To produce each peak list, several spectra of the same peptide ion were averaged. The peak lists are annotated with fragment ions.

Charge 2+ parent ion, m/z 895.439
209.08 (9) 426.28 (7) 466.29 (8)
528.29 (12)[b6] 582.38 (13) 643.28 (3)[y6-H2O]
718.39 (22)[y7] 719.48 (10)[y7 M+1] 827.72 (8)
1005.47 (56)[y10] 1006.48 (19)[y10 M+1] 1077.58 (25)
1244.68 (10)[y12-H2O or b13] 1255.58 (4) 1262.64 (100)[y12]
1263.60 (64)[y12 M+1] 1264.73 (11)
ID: GEANGVWASLSGDQLTGK
Match confidence: 60%

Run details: Organism(s): Escherichia coli. Which fragmentation method? HCD. Low-resolution MS/MS; allow 0.5 m/z on fragment masses.